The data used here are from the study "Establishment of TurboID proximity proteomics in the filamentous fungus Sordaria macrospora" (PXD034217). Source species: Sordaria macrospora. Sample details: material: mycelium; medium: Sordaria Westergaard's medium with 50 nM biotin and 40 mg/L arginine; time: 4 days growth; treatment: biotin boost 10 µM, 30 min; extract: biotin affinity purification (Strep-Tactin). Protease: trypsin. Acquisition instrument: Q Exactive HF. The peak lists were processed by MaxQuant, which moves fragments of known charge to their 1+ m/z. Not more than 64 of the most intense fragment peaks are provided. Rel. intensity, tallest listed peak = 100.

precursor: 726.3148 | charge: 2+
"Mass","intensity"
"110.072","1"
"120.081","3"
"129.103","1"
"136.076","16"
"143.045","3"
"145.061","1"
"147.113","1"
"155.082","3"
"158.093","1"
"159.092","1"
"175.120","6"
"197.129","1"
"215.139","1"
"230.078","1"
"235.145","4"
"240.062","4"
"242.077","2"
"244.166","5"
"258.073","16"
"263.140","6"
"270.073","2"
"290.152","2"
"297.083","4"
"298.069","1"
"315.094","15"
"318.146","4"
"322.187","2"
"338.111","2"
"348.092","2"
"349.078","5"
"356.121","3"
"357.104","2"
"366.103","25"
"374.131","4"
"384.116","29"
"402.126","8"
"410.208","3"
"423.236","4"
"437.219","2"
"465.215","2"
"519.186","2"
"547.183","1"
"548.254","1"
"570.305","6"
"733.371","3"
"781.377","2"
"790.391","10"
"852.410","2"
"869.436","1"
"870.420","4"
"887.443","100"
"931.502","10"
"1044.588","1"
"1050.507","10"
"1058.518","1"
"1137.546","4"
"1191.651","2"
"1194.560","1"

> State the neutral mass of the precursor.
First m/z − 1.00728, then × 2: 1450.615 Da.

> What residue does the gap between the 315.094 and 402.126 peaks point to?
They sit 87.032 apart, and that matches serine (S) (residue mass 87.032).

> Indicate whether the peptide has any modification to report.
Yes, modified as follows: formylation on the N-terminus.

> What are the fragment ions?
887.443 (y7) | 384.116 (b4-H2O) | 136.076 (imm Y) | 258.073 (b2) | 315.094 (b3) | 790.391 (y6) | 1050.507 (y8) | 402.126 (b4) | 570.305 (y4) | 175.120 (y1) | 297.083 (b3-H2O) | 374.131 (a4) | 870.420 (y7-NH3) | 318.146 (internal YPG) | 423.236 (y3) | 1137.546 (y9) | 240.062 (b2-H2O) | 733.371 (y5) | 120.081 (imm F) | 155.082 (internal PG) | 143.045 (b1) | 322.187 (y2) | 465.215 (internal PGYF) | 298.069 (b3-NH3) | 547.183 (b5-H2O) | 145.061 (internal GS) | 869.436 (y7-H2O) | 158.093 (y1-NH3) | 1194.560 (y10) | 230.078 (a2)

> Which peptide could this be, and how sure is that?
[Formyl]-NDGSYPGYFTFR
Assignment confidence: good, 85%
Other contenders: none

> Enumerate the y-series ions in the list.
y1, y2, y3, y4, y5, y6, y7, y8, y9 and y10.

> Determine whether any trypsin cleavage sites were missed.
None present.

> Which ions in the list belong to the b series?
b1, b2, b3 and b4.

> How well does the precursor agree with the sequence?
The theoretical m/z is 726.3149, which gives an error of -0.2 ppm.